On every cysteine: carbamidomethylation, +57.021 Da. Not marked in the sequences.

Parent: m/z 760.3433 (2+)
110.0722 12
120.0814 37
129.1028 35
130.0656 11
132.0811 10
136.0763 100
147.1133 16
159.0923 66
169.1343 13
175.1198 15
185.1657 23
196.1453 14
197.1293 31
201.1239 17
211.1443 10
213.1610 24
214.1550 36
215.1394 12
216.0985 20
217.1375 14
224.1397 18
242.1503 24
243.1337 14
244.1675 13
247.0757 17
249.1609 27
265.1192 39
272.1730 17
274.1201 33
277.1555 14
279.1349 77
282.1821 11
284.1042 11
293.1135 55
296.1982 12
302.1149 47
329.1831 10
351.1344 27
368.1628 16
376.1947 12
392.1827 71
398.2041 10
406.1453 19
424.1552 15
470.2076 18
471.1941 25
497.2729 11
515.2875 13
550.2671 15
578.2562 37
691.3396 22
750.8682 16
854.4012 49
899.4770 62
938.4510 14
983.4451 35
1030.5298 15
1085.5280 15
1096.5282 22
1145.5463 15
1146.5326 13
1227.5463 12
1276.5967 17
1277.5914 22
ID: EYMLEYLSDNSR (confident)
Modifications: none
Formula: C65H98N16O24S
Matched intensity: 27%
Bonds covered: 8 of 11
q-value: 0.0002
Source protein: Phosphoinositide phospholipase C (NEMVEDRAFT_v1g103663, A7S421)
Residues: 13-24
Protein's organism: Nematostella vectensis
Order not shown by the fragments: E1-Y2, S8-D9, N10-S11
Marked peaks: y1 = 175.1198, y3 = 376.1947, y5 = 578.2562, y6 = 691.3396, y7 = 854.4012, y8 = 983.4451, y9 = 1096.5282, b2 = 293.1135, b3 = 424.1552, b3-H2O = 406.1453, a2 = 265.1192, Y immonium = 136.0763

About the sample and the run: The sample comes from Nematostella vectensis. Experimental condition: material: whole polyps (3 females pooled); strain: North Carolina population; treatment: control (20 °C, normal conditions). Proteolytic enzyme: trypsin. Acquisition details: instrument Q Exactive, fragmentation HCD.